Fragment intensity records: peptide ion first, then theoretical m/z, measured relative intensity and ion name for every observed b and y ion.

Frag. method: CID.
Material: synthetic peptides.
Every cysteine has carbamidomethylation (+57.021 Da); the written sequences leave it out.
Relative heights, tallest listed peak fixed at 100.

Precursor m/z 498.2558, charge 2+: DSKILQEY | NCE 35
<pre>
182.081 = 41 [y1]
203.066 = 8 [b2]
311.124 = 38 [y2]
331.161 = 16 [b3]
343.198 = 2 [b6(2+)]
397.226 = 2 [y6(2+)]
407.719 = 25 [b7(2+)]
439.182 = 76 [y3]
440.742 = 16 [y7(2+)]
444.245 = 29 [b4]
552.266 = 21 [y4]
557.329 = 95 [b5]
665.350 = 43 [y5]
685.388 = 89 [b6]
793.445 = 21 [y6]
814.430 = 100 [b7]
</pre>

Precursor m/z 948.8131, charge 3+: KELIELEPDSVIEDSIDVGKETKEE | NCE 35
<pre>
371.229 = 7 [b3]
382.195 = 2 [y6(2+)]
405.198 = 5 [y3]
410.706 = 1 [y7(2+)]
460.240 = 12 [y8(2+)]
484.313 = 14 [b4]
506.246 = 10 [y4]
517.754 = 4 [y9(2+)]
534.285 = 1 [b9(2+)]
574.296 = 3 [y10(2+)]
577.801 = 3 [b10(2+)]
613.356 = 17 [b5]
617.812 = 16 [y11(2+)]
627.335 = 4 [b11(2+)]
635.288 = 9 [y5]
675.325 = 6 [y12(2+)]
683.877 = 4 [b12(2+)]
726.440 = 25 [b6]
739.846 = 7 [y13(2+)]
748.398 = 6 [b13(2+)]
763.383 = 10 [y6]
796.388 = 11 [y14(2+)]
805.912 = 3 [b14(2+)]
820.405 = 48 [y7]
845.923 = 5 [y15(2+)]
849.428 = 9 [b15(2+)]
855.482 = 62 [b7]
889.439 = 21 [y16(2+)]
905.970 = 10 [b16(2+)]
919.473 = 41 [y8]
952.535 = 1 [b8]
963.483 = 9 [b17(2+)]
995.479 = 100 [y18(2+)]
1013.017 = 5 [b18(2+)]
1034.500 = 44 [y9]
1041.528 = 5 [b19(2+)]
1060.000 = 16 [y19(2+)]
1067.562 = 13 [b9]
1105.576 = 5 [b20(2+)]
1116.542 = 52 [y20(2+)]
1147.584 = 10 [y10]
1154.594 = 10 [b10]
1170.097 = 27 [b21(2+)]
1181.063 = 55 [y21(2+)]
1220.621 = 32 [b22(2+)]
1234.616 = 18 [y11]
1237.605 = 39 [y22(2+)]
1253.662 = 28 [b11]
1284.668 = 36 [b23(2+)]
1294.147 = 38 [y23(2+)]
1349.189 = 3 [b24(2+)]
1349.643 = 25 [y12]
1358.669 = 38 [y24(2+)]
1366.746 = 13 [b12]
1478.686 = 13 [y13]
1495.789 = 5 [b13]
1591.770 = 8 [y14]
1610.816 = 8 [b14]
1697.848 = 2 [b15]
1777.870 = 2 [y16]
1810.932 = 2 [b16]
1925.959 = 6 [b17]
1989.950 = 3 [y18]
</pre>

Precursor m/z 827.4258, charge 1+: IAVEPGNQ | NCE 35
<pre>
261.119 = 2 [y2]
318.141 = 1 [y3]
415.194 = 100 [y4]
544.236 = 9 [y5]
567.314 = 1 [b6]
643.305 = 4 [y6]
681.357 = 12 [b7]
</pre>

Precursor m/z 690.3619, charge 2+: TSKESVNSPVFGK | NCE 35
<pre>
204.134 = 6 [y2]
316.666 = 1 [b6(2+)]
317.182 = 9 [b3]
351.203 = 22 [y3]
373.688 = 4 [b7(2+)]
374.703 = 2 [y7(2+)]
417.204 = 2 [b8(2+)]
446.225 = 39 [b4]
450.271 = 7 [y4]
465.730 = 4 [b9(2+)]
467.753 = 4 [y9(2+)]
515.264 = 10 [b10(2+)]
532.275 = 6 [y10(2+)]
533.257 = 15 [b5]
547.324 = 38 [y5]
588.798 = 9 [b11(2+)]
596.322 = 100 [y11(2+)]
617.309 = 9 [b12(2+)]
632.325 = 34 [b6]
634.356 = 44 [y6]
639.838 = 18 [y12(2+)]
746.368 = 12 [b7]
748.399 = 70 [y7]
833.400 = 22 [b8]
847.467 = 43 [y8]
930.453 = 1 [b9]
934.499 = 88 [y9]
1029.521 = 21 [b10]
1063.542 = 77 [y10]
1176.589 = 21 [b11]
1191.637 = 4 [y11]
1233.611 = 13 [b12]
</pre>

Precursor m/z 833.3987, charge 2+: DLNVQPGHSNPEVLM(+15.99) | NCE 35
<pre>
279.137 = 22 [y2]
343.161 = 13 [b3]
378.206 = 5 [y3]
442.230 = 21 [b4]
507.248 = 1 [y4]
570.288 = 11 [b5]
580.278 = 2 [b11(2+)]
604.301 = 44 [y5]
612.788 = 2 [y11(2+)]
644.799 = 8 [b12(2+)]
662.322 = 3 [y12(2+)]
694.334 = 40 [b13(2+)]
718.344 = 3 [y6]
719.343 = 11 [y13(2+)]
750.876 = 72 [b14(2+)]
775.885 = 23 [y14(2+)]
805.376 = 3 [y7]
861.421 = 2 [b8]
942.435 = 2 [y8]
948.453 = 3 [b9]
999.456 = 2 [y9]
1062.496 = 49 [b10]
1096.509 = 100 [y10]
1159.549 = 3 [b11]
1224.568 = 18 [y11]
1288.592 = 15 [b12]
1323.636 = 3 [y12]
1387.660 = 77 [b13]
1500.744 = 16 [b14]
</pre>

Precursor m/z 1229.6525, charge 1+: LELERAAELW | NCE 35
<pre>
485.261 = 2 [b4]
641.362 = 18 [b5]
712.399 = 5 [b6]
745.399 = 39 [y6]
783.436 = 16 [b7]
874.442 = 3 [y7]
912.479 = 100 [b8]
987.526 = 87 [y8]
1025.563 = 34 [b9]
1116.568 = 4 [y9]
</pre>

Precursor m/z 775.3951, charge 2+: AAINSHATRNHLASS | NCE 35
<pre>
370.208 = 2 [b4]
514.262 = 3 [y5]
547.279 = 2 [y10(2+)]
587.297 = 50 [b11(2+)]
590.794 = 3 [y11(2+)]
594.299 = 5 [b6]
628.305 = 4 [y6]
643.839 = 85 [b12(2+)]
647.816 = 10 [y12(2+)]
665.337 = 15 [b7]
679.358 = 100 [b13(2+)]
704.358 = 17 [y13(2+)]
722.874 = 30 [b14(2+)]
739.877 = 4 [y14(2+)]
766.384 = 55 [b8]
784.406 = 8 [y7]
885.454 = 11 [y8]
922.485 = 4 [b9]
956.491 = 14 [y9]
1036.528 = 9 [b10]
1093.550 = 9 [y10]
1173.587 = 8 [b11]
1180.582 = 7 [y11]
1294.625 = 2 [y12]
</pre>